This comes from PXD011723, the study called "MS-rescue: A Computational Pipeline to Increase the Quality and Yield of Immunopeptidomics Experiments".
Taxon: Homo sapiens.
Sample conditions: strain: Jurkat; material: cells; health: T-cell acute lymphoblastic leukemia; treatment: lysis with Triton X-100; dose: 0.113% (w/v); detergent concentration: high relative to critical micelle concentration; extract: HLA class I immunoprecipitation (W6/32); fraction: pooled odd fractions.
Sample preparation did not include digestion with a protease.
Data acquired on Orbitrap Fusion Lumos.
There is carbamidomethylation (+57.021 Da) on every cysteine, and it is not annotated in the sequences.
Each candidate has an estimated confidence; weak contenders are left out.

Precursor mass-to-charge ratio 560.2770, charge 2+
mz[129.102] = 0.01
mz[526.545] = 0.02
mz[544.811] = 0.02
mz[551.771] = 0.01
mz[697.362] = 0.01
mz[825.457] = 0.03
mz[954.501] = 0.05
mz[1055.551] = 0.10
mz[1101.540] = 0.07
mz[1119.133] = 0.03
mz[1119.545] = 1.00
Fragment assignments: 697.362 is b6, 825.457 is b7, 954.501 is b8, 551.771 is precursor-17^2, 1119.545 is precursor
Potential peptides:
* RPDAEKKEM[+15.9949]	very likely
Formula: C45H78N14O17S
Calculated mass: 1118.5390 Da
Precursor mass error: +0.4 ppm
Explained intensity: 81%
Cleavages seen: 3 of 8
Protein's organism: Homo sapiens